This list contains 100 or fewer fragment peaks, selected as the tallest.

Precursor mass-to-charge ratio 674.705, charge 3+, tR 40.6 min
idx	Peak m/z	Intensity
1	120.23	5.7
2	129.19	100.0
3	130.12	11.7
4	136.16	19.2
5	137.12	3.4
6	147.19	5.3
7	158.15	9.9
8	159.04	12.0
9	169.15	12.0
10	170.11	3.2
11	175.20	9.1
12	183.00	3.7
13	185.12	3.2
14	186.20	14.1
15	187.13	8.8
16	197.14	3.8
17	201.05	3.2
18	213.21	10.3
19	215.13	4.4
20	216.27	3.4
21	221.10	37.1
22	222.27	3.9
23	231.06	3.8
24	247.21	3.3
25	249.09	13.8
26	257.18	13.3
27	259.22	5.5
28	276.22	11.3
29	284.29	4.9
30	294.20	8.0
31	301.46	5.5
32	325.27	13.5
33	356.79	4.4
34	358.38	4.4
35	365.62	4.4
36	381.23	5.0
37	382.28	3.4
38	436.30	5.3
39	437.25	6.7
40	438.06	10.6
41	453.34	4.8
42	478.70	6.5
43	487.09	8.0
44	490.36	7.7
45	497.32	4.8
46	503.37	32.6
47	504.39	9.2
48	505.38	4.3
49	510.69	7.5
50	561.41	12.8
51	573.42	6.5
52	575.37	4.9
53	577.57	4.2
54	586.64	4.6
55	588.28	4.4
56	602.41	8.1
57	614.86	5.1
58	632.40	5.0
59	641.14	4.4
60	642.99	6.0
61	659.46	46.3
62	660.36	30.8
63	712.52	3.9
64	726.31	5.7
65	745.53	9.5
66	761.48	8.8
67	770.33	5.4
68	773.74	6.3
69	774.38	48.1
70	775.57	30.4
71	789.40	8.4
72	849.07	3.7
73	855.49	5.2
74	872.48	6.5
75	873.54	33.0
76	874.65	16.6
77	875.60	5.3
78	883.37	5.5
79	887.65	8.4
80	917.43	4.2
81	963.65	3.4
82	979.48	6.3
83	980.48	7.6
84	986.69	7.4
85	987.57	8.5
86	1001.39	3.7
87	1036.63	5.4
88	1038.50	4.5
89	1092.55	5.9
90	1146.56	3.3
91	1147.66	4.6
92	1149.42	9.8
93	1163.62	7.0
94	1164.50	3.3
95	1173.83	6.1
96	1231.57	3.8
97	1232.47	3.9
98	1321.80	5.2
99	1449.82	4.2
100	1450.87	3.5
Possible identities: {"TFKPVKGDYIVDGVGGLTR": "99%"}
Modified residues: none | Molecular formula: C92H148N24O27 | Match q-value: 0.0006 | Neutral mass: 2021.093 Da
What each peak is: F immonium at 120.23, Y immonium at 136.16, y1-NH3 at 158.15, y1 at 175.20, a2 at 221.10, b2 at 249.09, y2-NH3 at 259.22, y2 at 276.22, y5 at 503.37, y5 iso1 at 504.39, b5 at 573.42, y6 at 602.41, y7 at 659.46, y8 at 774.38, y8 iso1 at 775.57, b15++ at 789.40, y9 or b8 at 873.54, y17++ at 887.65, y10 at 986.69, b9 at 1036.63, y13 at 1321.80, y14 at 1449.82, y14 iso1 at 1450.87

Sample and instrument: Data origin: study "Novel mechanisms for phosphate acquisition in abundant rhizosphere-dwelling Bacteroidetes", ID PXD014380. The sample comes from Flavobacterium sp. 316. Sample conditions: strain: DSM2064 (UW101); treatment: phosphate deplete; dose: 50 µM KH2PO4; medium: Minimal A medium with glucose. Digestion protease: trypsin. Instrument | Orbitrap Fusion ETD. Fragment masses are of low resolution, good to about 0.5 m/z.